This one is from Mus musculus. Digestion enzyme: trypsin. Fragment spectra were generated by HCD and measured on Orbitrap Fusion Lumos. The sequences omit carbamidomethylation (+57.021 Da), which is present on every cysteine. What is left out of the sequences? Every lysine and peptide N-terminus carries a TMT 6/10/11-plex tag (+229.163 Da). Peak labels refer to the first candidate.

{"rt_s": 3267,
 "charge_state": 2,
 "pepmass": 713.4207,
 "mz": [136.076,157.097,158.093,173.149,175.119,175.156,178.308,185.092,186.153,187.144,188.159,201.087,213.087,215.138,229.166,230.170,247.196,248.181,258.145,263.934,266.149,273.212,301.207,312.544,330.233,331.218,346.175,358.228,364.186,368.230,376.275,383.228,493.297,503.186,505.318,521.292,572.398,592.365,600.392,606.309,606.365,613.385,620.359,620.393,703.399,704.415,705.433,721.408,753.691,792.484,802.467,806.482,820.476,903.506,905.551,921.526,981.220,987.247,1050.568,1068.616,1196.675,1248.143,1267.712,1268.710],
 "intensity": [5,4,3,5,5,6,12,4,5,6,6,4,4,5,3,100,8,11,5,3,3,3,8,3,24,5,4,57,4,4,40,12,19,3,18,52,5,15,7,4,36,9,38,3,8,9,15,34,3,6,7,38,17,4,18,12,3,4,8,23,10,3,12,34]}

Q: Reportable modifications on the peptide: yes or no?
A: No, none to report.

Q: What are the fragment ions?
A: intact tag at 230.17; b1 at 358.23; b2 at 521.29; y1 at 376.28; y5 at 806.48; b3 at 620.36; y3 at 606.37; b4 at 721.41; a1 at 330.23; y7 at 1068.62; a2 at 493.30; y6 at 905.55; y2 at 505.32; b5 at 820.48; y4 at 705.43; a3 at 592.37; b6 at 921.53; precursor-H2O^2 at 704.42; b7 at 1050.57; b4-H2O at 703.40; b5-H2O at 802.47; a5 at 792.48; imm. Y at 136.08; b6-H2O at 903.51; int YVT-H2O at 346.18; int YVT at 364.19

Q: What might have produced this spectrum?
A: QYVTVTEK (confidence 99%)

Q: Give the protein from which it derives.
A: E3 ubiquitin-protein ligase TRIM31 (Trim31, Q8R0K2), residues 215 to 222.

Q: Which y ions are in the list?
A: y1, y2, y3, y4, y5, y6 and y7.

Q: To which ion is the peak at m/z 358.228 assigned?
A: Peak m/z 358.228 -> b1: the first residue (Q), charge 1+.